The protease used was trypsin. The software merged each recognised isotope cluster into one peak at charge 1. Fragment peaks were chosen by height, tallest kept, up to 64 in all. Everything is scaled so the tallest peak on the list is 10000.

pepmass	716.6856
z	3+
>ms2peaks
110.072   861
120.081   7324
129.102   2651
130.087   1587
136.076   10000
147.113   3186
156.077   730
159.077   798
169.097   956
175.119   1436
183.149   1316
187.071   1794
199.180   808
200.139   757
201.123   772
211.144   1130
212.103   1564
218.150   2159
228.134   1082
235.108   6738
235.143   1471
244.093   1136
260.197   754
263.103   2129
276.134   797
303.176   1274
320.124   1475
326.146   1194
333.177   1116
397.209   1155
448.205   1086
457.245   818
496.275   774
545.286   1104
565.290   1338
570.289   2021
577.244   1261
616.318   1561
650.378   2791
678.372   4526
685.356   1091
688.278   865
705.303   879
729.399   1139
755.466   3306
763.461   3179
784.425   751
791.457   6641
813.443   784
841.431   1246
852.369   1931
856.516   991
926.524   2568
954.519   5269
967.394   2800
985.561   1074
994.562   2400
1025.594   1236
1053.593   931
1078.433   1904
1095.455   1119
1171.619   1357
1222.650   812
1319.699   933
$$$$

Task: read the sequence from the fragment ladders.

Precursor (3+) at m/z 716.6856: neutral mass 2147.035 Da.

y ladder, starting at 19.018 for water plus a proton, read from the C-terminus:
y1 147.113: +128.095 = K
y2 218.150: +71.037 = A
y3 333.177: +115.027 = D
y4 448.205: +115.028 = D
y5 577.244: +129.039 = E
y6 705.303: +128.059 = Q
y7 852.369: +147.066 = F
y8 967.394: +115.025 = D
y9 1095.455: +128.061 = Q
What remains between the final y ion and the whole peptide (MH+)? 1052.59 = a gap, left open

b series | from N-terminus | start H+ (1.007):
b ion 565.290: +564.283 = a gap, left open
b ion 678.372: +113.082 = L/I
b ion 791.457: +113.085 = L/I
b ion 954.519: +163.062 = Y
b ion 1053.593: +99.074 = V

Combined: (564.283 Da)LLYVQDFQEDDAK. These steps give only the mass of each gap. L is written for L/I.

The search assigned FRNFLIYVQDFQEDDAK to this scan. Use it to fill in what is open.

- FRNF: calculated 564.281, observed 564.283
Calculated mass 2147.032 Da; observed 2147.035 Da.

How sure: almost certain
Interpreted peaks:
120.081,imm(F)
129.102,y1-H2O+
130.087,y1-NH3+
136.076,imm(Y)
147.113,y1+
159.077,internal DA-CO
187.071,internal DA
200.139,y2-H2O+
201.123,y2-NH3+
218.150,y2+
228.134,internal VQ
235.108,internal DF-CO
244.093,internal QD
263.103,internal DF
276.134,internal FQ
333.177,y3+
448.205,y4+
565.290,b4+
577.244,y5+
650.378,a5+
678.372,b5+
688.278,y6-NH3+
705.303,y6+
763.461,a6+
791.457,b6+
852.369,y7+
926.524,a7+
954.519,b7+
967.394,y8+
1025.594,a8+
1053.593,b8+
1078.433,y9-NH3+
1095.455,y9+